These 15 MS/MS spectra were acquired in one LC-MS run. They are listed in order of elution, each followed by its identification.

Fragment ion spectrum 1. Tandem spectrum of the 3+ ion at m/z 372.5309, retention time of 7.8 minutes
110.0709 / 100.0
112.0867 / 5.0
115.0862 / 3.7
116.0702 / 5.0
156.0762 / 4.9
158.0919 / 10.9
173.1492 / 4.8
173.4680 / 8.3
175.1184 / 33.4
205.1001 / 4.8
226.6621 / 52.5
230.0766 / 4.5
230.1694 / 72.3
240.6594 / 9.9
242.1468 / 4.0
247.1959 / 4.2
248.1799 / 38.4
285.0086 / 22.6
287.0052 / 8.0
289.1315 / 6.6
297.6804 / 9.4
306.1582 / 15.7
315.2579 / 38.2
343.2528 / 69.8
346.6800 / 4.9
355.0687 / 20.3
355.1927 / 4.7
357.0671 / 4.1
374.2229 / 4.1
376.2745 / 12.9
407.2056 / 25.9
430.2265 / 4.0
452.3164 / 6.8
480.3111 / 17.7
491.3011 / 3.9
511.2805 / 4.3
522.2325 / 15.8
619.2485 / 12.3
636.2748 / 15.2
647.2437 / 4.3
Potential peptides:
- (tmt)-LHNDTMR (confidence 0.99)
Molecular formula: C43[13C]4H79N14[15N]O14S | Share of listed intensity explained: 69% | Protein's organism: Chaetomium thermophilum | Measured neutral mass: 1114.571 Da | Residues whose order the peaks leave open: none
What each peak is: 110.07: imm. H; 112.09: imm. R-NH3; 158.09: y1-NH3; 175.12: y1; 230.08: int ND; 230.17: cleaved tag; 240.66: b2++; 289.13: y2-NH3; 297.68: b3++; 306.16: y2; 315.26: a1; 343.25: b1; 346.68: b4-NH3++; 355.19: b4++; 407.21: y3; 452.32: a2; 480.31: b2; 522.23: y4; 619.25: y5-NH3; 636.27: y5

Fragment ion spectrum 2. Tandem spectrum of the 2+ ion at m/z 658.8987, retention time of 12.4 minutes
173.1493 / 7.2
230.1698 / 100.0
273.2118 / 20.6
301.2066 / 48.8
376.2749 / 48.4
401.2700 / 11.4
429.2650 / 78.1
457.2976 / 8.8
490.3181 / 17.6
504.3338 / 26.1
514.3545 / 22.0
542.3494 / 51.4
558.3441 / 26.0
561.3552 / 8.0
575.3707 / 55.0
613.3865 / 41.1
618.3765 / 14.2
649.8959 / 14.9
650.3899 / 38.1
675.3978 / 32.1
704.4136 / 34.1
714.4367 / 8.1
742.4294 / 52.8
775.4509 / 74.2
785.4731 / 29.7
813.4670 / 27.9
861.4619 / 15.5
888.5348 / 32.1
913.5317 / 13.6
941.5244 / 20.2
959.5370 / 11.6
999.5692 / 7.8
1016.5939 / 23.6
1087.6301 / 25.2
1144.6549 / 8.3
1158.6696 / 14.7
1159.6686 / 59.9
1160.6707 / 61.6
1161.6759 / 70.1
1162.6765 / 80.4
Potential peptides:
- (tmt)-AQIAEAQK(tmt) (confidence 0.99)
Molecular formula: C52[13C]8H103N13[15N]2O17 | Share of listed intensity explained: 68% | Protein's organism: Chaetomium thermophilum | Measured neutral mass: 1315.783 Da | Residues whose order the peaks leave open: none
What each peak is: 230.17: cleaved tag; 273.21: a1; 301.21: b1; 376.27: y1; 401.27: a2; 429.27: b2; 504.33: y2; 514.35: a3; 542.35: b3; 558.34: y3-NH3; 575.37: y3; 613.39: b4; 649.90: precursor-H2O++; 650.39: precursor-NH3++; 704.41: y4; 714.44: a5; 742.43: b5; 775.45: y5; 785.47: a6; 813.47: b6; 888.53: y6; 913.53: a7; 941.52: b7; 999.57: y7-NH3; 1016.59: y7

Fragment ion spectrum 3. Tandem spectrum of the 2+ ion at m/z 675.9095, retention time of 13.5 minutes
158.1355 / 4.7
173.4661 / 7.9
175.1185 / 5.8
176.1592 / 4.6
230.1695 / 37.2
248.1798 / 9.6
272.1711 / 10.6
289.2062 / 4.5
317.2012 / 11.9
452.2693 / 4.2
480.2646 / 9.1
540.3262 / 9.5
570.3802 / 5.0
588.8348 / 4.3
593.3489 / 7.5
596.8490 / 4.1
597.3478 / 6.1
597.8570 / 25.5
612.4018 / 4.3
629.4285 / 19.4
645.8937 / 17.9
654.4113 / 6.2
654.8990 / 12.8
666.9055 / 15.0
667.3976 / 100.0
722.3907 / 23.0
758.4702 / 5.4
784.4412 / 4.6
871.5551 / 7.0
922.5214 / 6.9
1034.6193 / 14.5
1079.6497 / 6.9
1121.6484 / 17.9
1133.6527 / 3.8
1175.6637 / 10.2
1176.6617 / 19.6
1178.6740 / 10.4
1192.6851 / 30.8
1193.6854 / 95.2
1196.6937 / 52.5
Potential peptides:
- (tmt)-SYLEK(tmt)PR (confidence 0.99)
Molecular formula: C56[13C]8H105N13[15N]2O16 | Share of listed intensity explained: 45% | Protein's organism: Chaetomium thermophilum | Measured neutral mass: 1349.804 Da | Residues whose order the peaks leave open: none
What each peak is: 175.12: y1; 230.17: cleaved tag; 272.17: y2; 289.21: a1; 317.20: b1; 452.27: a2; 480.26: b2; 540.33: b5++; 593.35: b3; 612.40: y3-NH3; 629.43: y3; 666.91: precursor-H2O++; 667.40: precursor-NH3++; 722.39: b4; 758.47: y4; 871.56: y5; 1034.62: y6; 1079.65: b5

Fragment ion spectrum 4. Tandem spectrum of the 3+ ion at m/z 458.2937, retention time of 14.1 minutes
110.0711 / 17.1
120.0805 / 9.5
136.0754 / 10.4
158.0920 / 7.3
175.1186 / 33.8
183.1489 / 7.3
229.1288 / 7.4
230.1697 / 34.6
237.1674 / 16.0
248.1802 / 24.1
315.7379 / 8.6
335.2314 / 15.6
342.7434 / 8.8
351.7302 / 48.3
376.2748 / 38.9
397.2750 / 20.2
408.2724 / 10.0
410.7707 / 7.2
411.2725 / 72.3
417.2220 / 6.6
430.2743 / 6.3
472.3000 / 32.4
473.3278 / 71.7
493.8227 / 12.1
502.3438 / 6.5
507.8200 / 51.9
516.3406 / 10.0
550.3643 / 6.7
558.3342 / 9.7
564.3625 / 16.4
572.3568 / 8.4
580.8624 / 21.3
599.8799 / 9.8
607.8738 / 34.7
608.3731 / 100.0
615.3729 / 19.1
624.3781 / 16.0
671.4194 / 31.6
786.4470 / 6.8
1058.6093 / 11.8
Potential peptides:
- (tmt)-K(tmt)DLQAIAR (confidence 0.99)
Molecular formula: C55[13C]8H111N15[15N]2O16 | Share of listed intensity explained: 35% | Protein's organism: Chaetomium thermophilum | Measured neutral mass: 1371.859 Da | Residues whose order the peaks leave open: none
What each peak is: 158.09: y1-NH3; 175.12: y1; 229.13: y2-NH3; 230.17: cleaved tag; 351.73: b2++; 408.27: b3++; 430.27: y4; 472.30: b4++; 507.82: b5++; 558.33: y5; 564.36: b6++; 599.88: b7++; 671.42: y6; 786.45: y7

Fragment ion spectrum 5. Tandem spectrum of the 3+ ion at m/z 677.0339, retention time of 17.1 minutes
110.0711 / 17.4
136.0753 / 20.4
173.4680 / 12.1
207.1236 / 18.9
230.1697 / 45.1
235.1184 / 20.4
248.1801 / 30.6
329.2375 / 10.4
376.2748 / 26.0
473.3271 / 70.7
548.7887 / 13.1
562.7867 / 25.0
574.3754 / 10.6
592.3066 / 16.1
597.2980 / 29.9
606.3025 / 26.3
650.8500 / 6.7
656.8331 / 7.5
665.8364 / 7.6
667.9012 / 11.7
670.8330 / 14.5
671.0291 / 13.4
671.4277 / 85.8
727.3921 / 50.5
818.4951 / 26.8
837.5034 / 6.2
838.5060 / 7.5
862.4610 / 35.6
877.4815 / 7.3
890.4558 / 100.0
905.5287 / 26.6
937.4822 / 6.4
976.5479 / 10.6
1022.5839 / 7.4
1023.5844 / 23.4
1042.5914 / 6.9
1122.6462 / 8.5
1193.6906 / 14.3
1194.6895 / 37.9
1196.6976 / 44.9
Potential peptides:
- (tmt)-AGPGTGGYPHSFPTPK(tmt) (confidence 0.99)
Molecular formula: C88[13C]8H143N21[15N]2O25 | Share of listed intensity explained: 70% | Protein's organism: Chaetomium thermophilum | Measured neutral mass: 2028.080 Da | Residues whose order the peaks leave open: A1-G7
What each peak is: 110.07: imm. H; 136.08: imm. Y; 207.12: int PH-CO; 230.17: cleaved tag; 235.12: int PH; 376.27: y1; 473.33: y2; 562.79: b10++; 574.38: y3; 597.30: b11-H2O++; 606.30: b11++; 670.83: b12-H2O++; 671.03: precursor-H2O+++; 671.43: y4; 727.39: b7; 818.50: y5; 862.46: a8; 890.46: b8; 905.53: y6; 1042.59: y7

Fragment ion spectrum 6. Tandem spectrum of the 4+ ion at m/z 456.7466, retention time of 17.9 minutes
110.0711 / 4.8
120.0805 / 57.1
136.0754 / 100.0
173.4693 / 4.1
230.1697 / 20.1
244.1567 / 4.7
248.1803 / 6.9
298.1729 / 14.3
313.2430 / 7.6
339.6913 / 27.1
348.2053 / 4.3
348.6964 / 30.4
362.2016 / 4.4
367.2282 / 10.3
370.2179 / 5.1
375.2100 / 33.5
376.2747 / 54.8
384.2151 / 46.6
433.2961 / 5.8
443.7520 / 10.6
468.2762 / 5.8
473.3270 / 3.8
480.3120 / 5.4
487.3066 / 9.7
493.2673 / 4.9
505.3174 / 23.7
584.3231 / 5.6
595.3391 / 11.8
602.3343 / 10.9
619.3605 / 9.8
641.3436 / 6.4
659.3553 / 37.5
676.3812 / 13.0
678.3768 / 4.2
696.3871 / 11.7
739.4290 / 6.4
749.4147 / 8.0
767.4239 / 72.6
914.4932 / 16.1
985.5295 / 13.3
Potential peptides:
- (tmt)-HIDTAFAYGNEK(tmt) (confidence 0.99)
Molecular formula: C77[13C]8H128N18[15N]2O24 | Share of listed intensity explained: 90% | Protein's organism: Chaetomium thermophilum | Measured neutral mass: 1822.957 Da | Residues whose order the peaks leave open: none
What each peak is: 110.07: imm. H; 120.08: imm. F; 136.08: imm. Y; 230.17: cleaved tag; 244.16: y2-H2O++; 298.17: b3++; 339.69: b4-H2O++; 348.70: b4++; 367.23: b1; 375.21: b5-H2O++; 376.27: y1; 384.22: b5++; 480.31: b2; 487.31: y2-H2O; 493.27: b7++; 505.32: y2; 595.34: b3; 602.33: y3-NH3; 619.36: y3; 659.36: y4-NH3; 676.38: y4; 678.38: b4-H2O; 696.39: b4; 739.43: a5; 749.41: b5-H2O; 767.42: b5; 914.49: b6; 985.53: b7

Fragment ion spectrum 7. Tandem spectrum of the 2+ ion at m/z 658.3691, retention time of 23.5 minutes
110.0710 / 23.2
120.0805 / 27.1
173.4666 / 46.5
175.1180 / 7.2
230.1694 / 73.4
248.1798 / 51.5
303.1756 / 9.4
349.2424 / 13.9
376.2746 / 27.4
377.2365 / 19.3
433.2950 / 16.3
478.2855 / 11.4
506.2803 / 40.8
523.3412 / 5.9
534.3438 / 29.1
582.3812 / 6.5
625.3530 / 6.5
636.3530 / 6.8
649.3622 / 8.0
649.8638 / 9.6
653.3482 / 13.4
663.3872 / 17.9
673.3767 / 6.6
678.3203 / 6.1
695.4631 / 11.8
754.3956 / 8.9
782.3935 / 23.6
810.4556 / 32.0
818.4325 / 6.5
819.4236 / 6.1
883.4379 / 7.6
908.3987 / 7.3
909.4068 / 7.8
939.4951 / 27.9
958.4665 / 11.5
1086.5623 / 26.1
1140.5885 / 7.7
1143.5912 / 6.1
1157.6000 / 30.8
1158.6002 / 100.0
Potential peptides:
- (tmt)-FEFETGK(tmt) (confidence 0.99)
Molecular formula: C56[13C]8H96N10[15N]2O17 | Share of listed intensity explained: 51% | Protein's organism: Chaetomium thermophilum | Measured neutral mass: 1314.724 Da | Residues whose order the peaks leave open: none
What each peak is: 120.08: imm. F; 230.17: cleaved tag; 349.24: a1; 376.27: y1; 377.24: b1; 433.30: y2; 478.29: a2; 506.28: b2; 534.34: y3; 625.35: a3; 649.36: precursor-H2O++; 649.86: precursor-H2O++ M+1; 653.35: b3; 663.39: y4; 754.40: a4; 782.39: b4; 810.46: y5; 883.44: b5; 939.50: y6

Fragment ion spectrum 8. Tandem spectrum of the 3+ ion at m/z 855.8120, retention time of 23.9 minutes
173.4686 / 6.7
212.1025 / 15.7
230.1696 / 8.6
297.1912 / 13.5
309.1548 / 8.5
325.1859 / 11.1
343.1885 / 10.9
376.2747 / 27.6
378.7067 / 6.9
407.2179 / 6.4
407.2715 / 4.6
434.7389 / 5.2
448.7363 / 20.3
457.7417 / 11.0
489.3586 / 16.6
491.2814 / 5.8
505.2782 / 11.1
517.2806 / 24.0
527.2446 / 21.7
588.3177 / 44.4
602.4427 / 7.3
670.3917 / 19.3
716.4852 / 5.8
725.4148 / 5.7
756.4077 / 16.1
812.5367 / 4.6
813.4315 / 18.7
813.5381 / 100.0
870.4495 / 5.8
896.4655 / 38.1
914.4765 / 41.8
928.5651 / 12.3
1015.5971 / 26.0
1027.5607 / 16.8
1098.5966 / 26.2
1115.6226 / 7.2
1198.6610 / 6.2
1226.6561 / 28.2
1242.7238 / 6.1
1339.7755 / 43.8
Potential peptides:
- (tmt)-TADAPAGTLAQPGGISDPNLIK(tmt) (confidence 0.99)
Molecular formula: C107[13C]8H191N27[15N]2O36 | Share of listed intensity explained: 83% | Protein's organism: Chaetomium thermophilum | Measured neutral mass: 2564.414 Da | Residues whose order the peaks leave open: T1-D3, P5-A6, G13-I15
What each peak is: 212.10: int PN; 230.17: cleaved tag; 325.19: int PNL; 376.27: y1; 407.27: y5++; 489.36: y2; 517.28: b3; 527.24: int PGGISD; 588.32: b4; 602.44: y3; 670.39: y11++; 716.49: y4; 725.41: y12-H2O++; 756.41: b6; 813.43: b7; 813.54: y5; 896.47: b8-H2O; 914.48: b8; 928.57: y6; 1015.60: y7; 1027.56: b9; 1098.60: b10; 1198.66: a11; 1226.66: b11; 1242.72: y10; 1339.78: y11

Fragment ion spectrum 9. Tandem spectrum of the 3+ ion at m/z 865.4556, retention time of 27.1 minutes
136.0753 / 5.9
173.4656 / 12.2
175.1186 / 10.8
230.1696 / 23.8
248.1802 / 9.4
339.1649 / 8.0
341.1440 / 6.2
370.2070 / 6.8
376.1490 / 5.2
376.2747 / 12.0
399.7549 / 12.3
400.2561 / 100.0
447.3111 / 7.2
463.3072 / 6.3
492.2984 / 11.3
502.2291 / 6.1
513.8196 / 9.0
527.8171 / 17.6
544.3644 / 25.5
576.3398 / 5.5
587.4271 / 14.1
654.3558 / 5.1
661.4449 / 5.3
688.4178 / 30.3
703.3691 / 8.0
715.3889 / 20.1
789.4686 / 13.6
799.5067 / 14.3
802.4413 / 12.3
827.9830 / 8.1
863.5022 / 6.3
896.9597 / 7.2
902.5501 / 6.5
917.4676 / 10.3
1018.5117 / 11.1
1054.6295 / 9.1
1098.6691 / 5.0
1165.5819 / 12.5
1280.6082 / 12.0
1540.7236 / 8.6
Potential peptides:
- (tmt)-K(tmt)PDPSAPYDFTDVTQALDR (confidence 0.99)
Molecular formula: C110[13C]8H182N26[15N]2O37 | Share of listed intensity explained: 61% | Protein's organism: Chaetomium thermophilum | Measured neutral mass: 2593.345 Da | Residues whose order the peaks leave open: P2-D3, P4-S5, T14-D18
What each peak is: 136.08: imm. Y; 175.12: y1; 230.17: cleaved tag; 376.15: int PYD; 400.26: b3++; 492.30: b5++; 527.82: b6++; 576.34: b7++; 587.43: b1; 703.37: y6; 715.39: b9++; 799.51: b3; 802.44: y7; 896.96: b12++; 917.47: y8; 1018.51: y9; 1054.63: b6; 1165.58: y10; 1280.61: y11; 1540.72: y13

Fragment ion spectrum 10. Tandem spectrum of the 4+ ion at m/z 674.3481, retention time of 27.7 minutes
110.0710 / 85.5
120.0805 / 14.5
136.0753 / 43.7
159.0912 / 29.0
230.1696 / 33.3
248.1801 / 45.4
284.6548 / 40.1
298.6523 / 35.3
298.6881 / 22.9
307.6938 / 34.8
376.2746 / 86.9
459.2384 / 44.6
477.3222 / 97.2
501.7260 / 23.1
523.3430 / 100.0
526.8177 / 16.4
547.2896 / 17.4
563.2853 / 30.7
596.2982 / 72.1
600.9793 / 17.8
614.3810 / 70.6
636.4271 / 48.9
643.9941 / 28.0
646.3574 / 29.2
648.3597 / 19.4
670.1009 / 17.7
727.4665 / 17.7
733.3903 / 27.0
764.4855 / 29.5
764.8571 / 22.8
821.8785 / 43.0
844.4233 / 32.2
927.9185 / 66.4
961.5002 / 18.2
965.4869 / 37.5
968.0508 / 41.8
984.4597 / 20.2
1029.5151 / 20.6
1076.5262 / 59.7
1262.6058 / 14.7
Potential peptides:
- (tmt)-MWVSIDDWHENPDIIHTK(tmt) (confidence 0.99)
Molecular formula: C117[13C]8H186N28[15N]2O34S | Share of listed intensity explained: 53% | Protein's organism: Chaetomium thermophilum | Measured neutral mass: 2693.363 Da | Residues whose order the peaks leave open: M1-W2, I5-D6, P12-D13
What each peak is: 110.07: imm. H; 159.09: imm. W; 230.17: cleaved tag; 298.69: y3-H2O++; 307.69: y3++; 376.27: y1; 477.32: y2; 526.82: y7++; 547.29: b2; 614.38: y3; 646.36: b3; 648.36: y9++; 727.47: y4; 733.39: b4; 764.86: b10++; 821.88: b11++; 927.92: b13++; 961.50: b6; 984.46: b14++; 1076.53: b7; 1262.61: b8

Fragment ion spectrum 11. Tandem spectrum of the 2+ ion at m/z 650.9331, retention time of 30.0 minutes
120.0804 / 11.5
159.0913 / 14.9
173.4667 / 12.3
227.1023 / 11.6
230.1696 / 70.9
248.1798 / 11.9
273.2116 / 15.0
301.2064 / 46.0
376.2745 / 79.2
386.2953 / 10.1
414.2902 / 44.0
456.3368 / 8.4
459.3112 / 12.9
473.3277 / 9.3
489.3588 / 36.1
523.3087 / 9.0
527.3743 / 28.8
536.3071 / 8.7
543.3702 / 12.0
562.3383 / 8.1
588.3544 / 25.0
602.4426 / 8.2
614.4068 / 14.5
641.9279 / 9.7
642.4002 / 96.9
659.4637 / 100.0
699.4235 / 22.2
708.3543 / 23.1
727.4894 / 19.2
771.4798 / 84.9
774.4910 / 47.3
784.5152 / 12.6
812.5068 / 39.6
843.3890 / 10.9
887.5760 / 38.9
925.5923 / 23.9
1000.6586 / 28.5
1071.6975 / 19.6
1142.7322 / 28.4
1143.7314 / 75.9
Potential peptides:
- (tmt)-ALLDGIIK(tmt) (confidence 0.99)
Molecular formula: C55[13C]8H111N11[15N]2O15 | Share of listed intensity explained: 65% | Protein's organism: Chaetomium thermophilum | Measured neutral mass: 1299.852 Da | Residues whose order the peaks leave open: none
What each peak is: 230.17: cleaved tag; 273.21: a1; 301.21: b1; 376.27: y1; 386.30: a2; 414.29: b2; 489.36: y2; 527.37: b3; 602.44: y3; 614.41: a4; 641.93: precursor-H2O++; 642.40: b4; 659.46: y4; 699.42: b5; 774.49: y5; 784.52: a6; 812.51: b6; 887.58: y6; 925.59: b7; 1000.66: y7

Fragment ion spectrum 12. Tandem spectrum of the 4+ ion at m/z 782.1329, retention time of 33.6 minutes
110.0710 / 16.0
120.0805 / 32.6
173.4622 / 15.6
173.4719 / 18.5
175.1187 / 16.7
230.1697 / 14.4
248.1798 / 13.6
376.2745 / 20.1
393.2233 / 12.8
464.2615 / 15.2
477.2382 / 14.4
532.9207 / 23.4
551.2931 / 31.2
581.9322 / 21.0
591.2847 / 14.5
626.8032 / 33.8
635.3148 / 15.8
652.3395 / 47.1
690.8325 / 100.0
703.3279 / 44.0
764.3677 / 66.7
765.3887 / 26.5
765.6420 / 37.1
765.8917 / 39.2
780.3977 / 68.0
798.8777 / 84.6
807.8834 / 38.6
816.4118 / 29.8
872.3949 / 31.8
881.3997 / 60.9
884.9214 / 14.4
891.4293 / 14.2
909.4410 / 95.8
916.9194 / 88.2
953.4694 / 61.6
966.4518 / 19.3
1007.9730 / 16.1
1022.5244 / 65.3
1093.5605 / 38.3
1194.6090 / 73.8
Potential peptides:
- (tmt)-C(cam)PTDLHPMAQFSM(ox)AVTALEQTSAFAR (confidence 0.99)
Molecular formula: C132[13C]4H214N35[15N]O42S3 | Share of listed intensity explained: 85% | Protein's organism: Chaetomium thermophilum | Measured neutral mass: 3124.502 Da | Residues whose order the peaks leave open: C1-D4, P7-M8, F24-A25
What each peak is: 110.07: imm. H; 120.08: imm. F; 175.12: y1; 230.17: cleaved tag; 393.22: y3; 464.26: y4; 477.24: b6++; 551.29: y5; 591.28: b8++; 626.80: b9++; 635.31: y6-NH3; 652.34: y6; 690.83: b10++; 703.33: b4; 764.37: b11++; 780.40: y7; 798.88: b12-H2O++; 807.88: b12++; 816.41: b5; 872.39: b13-H2O++; 881.40: b13++; 891.43: y8-H2O; 909.44: y8; 916.92: b14++; 953.47: b6; 966.45: b15++; 1007.97: b16-H2O++; 1022.52: y9; 1093.56: y10; 1194.61: y11

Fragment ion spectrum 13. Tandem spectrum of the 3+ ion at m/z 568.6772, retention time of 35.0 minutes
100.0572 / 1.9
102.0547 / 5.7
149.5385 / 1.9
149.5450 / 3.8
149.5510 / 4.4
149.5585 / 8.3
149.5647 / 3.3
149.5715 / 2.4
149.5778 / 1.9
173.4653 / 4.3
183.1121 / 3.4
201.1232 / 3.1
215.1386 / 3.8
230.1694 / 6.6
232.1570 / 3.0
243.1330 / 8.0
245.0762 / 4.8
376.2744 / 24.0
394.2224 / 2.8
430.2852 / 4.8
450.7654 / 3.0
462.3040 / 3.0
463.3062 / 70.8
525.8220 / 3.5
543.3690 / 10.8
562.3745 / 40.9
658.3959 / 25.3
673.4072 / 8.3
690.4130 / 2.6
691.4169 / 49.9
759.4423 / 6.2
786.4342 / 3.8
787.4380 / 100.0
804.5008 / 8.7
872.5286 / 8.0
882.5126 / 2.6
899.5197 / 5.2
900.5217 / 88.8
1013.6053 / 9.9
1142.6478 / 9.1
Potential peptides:
- (tmt)-SIIDELIEVSK(tmt) (confidence 0.99)
Molecular formula: C71[13C]8H136N14[15N]2O24 | Share of listed intensity explained: 89% | Protein's organism: Chaetomium thermophilum | Measured neutral mass: 1703.010 Da | Residues whose order the peaks leave open: S1-I2
What each peak is: 102.05: imm. E; 215.14: int EL-CO; 230.17: cleaved tag; 232.16: y2++; 243.13: int EL; 245.08: int DE; 376.27: y1; 430.29: b2; 463.31: y2; 543.37: b3; 562.37: y3; 658.40: b4; 673.41: y4-H2O; 691.42: y4; 759.44: a5; 787.44: b5; 804.50: y5; 872.53: a6; 882.51: b6-H2O; 900.52: b6; 1013.61: b7; 1142.65: b8

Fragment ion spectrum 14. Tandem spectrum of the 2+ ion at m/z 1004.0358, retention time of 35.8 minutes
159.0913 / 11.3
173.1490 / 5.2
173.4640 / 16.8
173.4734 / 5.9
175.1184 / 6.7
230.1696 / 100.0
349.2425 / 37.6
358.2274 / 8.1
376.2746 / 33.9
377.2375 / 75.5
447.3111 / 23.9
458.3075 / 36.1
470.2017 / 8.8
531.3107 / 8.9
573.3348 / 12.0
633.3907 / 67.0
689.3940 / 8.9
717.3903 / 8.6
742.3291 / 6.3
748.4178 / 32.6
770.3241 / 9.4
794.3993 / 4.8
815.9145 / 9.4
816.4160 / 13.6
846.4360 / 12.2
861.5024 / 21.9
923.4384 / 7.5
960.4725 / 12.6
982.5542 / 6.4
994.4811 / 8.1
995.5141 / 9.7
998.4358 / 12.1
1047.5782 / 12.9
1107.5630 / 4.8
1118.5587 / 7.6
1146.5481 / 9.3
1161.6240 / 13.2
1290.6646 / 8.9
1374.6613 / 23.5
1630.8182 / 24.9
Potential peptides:
- (tmt)-FPGWENWIDWAK(tmt) (confidence 0.90)
Molecular formula: C93[13C]8H137N19[15N]2O22 | Share of listed intensity explained: 81% | Protein's organism: Chaetomium thermophilum | Measured neutral mass: 2006.057 Da | Residues whose order the peaks leave open: P2-G3
What each peak is: 159.09: imm. W; 230.17: cleaved tag; 349.24: a1; 376.27: y1; 377.24: b1; 447.31: y2; 470.20: int PGWE; 531.31: b3; 633.39: y3; 689.39: a4; 717.39: b4; 748.42: y4; 770.32: int PGWENW; 815.91: y11++; 816.42: y11++ M+1; 846.44: b5; 861.50: y5; 960.47: b6; 995.51: precursor-NH3++; 1047.58: y6; 1118.56: a7; 1146.55: b7; 1161.62: y7; 1290.66: y8; 1374.66: b9; 1630.82: y11

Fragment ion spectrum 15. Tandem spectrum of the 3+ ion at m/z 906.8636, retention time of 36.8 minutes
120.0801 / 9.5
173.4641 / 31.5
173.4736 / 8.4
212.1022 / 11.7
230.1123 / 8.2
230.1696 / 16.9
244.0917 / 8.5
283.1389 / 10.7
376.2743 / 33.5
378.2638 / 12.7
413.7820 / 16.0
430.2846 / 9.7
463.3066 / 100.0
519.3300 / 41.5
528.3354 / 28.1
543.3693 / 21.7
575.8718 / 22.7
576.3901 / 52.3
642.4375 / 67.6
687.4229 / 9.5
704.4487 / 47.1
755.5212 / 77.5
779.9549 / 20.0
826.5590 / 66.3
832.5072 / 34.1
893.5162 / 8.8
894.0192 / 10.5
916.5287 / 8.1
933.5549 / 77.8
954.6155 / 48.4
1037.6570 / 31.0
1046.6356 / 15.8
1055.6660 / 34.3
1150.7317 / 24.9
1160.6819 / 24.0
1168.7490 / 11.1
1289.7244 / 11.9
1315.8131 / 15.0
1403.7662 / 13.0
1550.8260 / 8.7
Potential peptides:
- (tmt)-TVLVLAQTLFNENITQQISK(tmt) (confidence 0.99)
Molecular formula: C117[13C]8H210N28[15N]2O36 | Share of listed intensity explained: 81% | Protein's organism: Chaetomium thermophilum | Measured neutral mass: 2717.569 Da | Residues whose order the peaks leave open: T1-V2
What each peak is: 120.08: imm. F; 212.10: int QT-H2O; 230.11: int QT; 230.17: cleaved tag; 244.09: int NE; 376.27: y1; 430.28: b2; 463.31: y2; 543.37: b3; 576.39: y3; 642.44: b4; 687.42: y4-NH3; 704.45: y4; 755.52: b5; 826.56: b6; 832.51: y5; 916.53: y6-NH3; 933.55: y6; 954.62: b7; 1037.66: b8-H2O; 1046.64: y7; 1055.67: b8; 1150.73: b9-H2O; 1160.68: y8; 1168.75: b9; 1289.72: y9; 1315.81: b10; 1403.77: y10; 1550.83: y11

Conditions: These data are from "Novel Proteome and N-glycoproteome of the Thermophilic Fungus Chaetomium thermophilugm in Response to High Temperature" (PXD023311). Sampled organism(s): Thermochaetoides thermophila. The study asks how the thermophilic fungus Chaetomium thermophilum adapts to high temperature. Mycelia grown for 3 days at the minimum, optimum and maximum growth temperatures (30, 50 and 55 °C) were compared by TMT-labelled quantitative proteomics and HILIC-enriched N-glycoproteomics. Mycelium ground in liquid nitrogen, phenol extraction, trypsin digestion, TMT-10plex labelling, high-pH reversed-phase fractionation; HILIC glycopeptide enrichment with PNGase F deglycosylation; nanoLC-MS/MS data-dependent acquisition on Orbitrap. The sample: strain: CGMCC 3.17990; material: mycelium; medium: CCM medium; time: 3 days growth; temperature: 30, 50 and 55 °C mixed in one TMT set; fraction: 18. The proteins underwent trypsin digestion. MS/MS on Q Exactive Plus, fragmentation by HCD.